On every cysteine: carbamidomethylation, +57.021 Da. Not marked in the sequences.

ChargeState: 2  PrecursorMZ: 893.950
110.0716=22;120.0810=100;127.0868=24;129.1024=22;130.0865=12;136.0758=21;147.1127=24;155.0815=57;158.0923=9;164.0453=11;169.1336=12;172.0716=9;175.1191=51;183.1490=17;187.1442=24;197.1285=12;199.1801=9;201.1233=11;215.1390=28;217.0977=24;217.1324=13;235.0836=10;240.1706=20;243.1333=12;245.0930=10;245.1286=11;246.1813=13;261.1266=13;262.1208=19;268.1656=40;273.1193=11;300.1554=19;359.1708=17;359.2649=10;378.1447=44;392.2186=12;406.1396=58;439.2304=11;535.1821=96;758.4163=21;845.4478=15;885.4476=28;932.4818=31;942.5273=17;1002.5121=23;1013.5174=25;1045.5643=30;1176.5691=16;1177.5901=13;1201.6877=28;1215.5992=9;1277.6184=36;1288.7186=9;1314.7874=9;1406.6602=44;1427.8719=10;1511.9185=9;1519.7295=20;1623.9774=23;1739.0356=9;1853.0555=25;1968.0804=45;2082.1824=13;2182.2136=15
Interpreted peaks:
* 120.0810 = imm F
* 155.0815 = b2
* 175.1191 = y1
* 1406.6602 = y11
* 268.1656 = b3
* 1277.6184 = y10
* 885.4476 = y7
* 127.0868 = a2
* 136.0758 = imm Y
* 240.1706 = a3
* 1176.5691 = y9
* 439.2304 = y3
* 158.0923 = y1-NH3
Candidate: GPIIETYQGFIETYR
Confidence in the match: firm
Theoretical neutral mass: 1785.8938 Da | Intensity explained: 31% | Bond coverage: 8 of 14 | Observed mass: 1785.885 Da | Residues whose order the peaks leave open: G1-P2, Y7-Q8, G9-E12, T13-Y14

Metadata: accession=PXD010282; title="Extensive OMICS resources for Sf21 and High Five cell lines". Species listed for the study: Spodoptera frugiperda and Trichoplusia ni. Sample conditions: strain: Sf21; material: cells; extract: tryptic peptides, high pH reversed-phase prefractionated; method: MaxQuant Andromeda peak list, HCD FTMS. Protein digestion was performed with trypsin. Peaks come from MaxQuant's processed lists, in which most multiply charged fragments are given as 1+.